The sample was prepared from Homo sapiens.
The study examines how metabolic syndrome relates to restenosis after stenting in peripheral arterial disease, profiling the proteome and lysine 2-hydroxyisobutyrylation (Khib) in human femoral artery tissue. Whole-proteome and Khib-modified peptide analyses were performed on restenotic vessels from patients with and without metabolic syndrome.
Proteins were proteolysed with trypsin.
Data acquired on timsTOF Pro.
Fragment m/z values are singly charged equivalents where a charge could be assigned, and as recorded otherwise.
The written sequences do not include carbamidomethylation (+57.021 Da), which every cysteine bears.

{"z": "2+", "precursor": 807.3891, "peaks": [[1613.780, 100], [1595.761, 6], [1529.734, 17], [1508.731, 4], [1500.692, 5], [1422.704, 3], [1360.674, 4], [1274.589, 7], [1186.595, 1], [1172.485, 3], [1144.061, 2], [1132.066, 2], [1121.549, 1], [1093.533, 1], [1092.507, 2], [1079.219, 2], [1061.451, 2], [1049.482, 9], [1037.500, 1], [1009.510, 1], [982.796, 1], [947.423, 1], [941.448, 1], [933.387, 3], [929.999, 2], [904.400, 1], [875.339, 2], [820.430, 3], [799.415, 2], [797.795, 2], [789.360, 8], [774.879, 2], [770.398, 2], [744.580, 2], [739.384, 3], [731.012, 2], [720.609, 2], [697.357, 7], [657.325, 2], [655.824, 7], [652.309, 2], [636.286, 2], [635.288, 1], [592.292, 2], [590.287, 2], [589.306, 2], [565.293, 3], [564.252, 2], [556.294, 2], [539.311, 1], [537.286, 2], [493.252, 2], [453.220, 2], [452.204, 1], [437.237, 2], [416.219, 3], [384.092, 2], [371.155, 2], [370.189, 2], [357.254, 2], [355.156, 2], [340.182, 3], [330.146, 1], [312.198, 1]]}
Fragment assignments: 330.146 (y3), 564.252 (y5), 635.288 (y6), 789.360 (y8), 1049.482 (y10), 1274.589 (y12), 1500.692 (y14), 340.182 (b3), 437.237 (b4), 565.293 (b5), 1508.731 (b14)
Plausible peptides:
* LPEPQPYPGAPHHSS [99%]
Elemental formula: C73H104N20O22
Calculated mass: 1612.7634 Da
Cleavages seen: 9 of 14
From protein: Collagen alpha-1(XVIII) chain (COL18A1, P39060)
Residues: 1543-1557
Protein's organism: Homo sapiens
Precursor neutral mass: 1612.764 Da
Peptide ends: one end was not made by the enzyme
Order not shown by the fragments: P2-E3, P6-Y7, P8-G9, P11-H12, H13-S14